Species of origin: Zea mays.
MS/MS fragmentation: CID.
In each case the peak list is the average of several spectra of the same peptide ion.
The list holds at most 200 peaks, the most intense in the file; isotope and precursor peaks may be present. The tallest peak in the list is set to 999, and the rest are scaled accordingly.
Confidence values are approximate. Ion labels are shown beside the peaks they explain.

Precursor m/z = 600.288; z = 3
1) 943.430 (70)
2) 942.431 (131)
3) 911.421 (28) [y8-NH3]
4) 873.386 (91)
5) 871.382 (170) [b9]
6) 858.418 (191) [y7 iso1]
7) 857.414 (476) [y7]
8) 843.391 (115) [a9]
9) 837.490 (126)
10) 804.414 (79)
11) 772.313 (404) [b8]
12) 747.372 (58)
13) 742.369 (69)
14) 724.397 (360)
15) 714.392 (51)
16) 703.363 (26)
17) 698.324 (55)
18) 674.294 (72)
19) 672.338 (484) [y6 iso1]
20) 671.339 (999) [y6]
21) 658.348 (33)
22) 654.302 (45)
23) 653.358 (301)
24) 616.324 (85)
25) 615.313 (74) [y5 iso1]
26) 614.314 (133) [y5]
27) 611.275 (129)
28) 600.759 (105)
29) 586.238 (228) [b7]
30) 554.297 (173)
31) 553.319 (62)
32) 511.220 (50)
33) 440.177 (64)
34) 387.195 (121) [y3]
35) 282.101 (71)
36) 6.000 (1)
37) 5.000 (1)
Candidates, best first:
  APSDASGWVAWGINPDR | 90%
Mods: none; Cleavages seen: 7 of 16; Order not fixed by the main ion series: A1-G7, I13-N14, P15-R17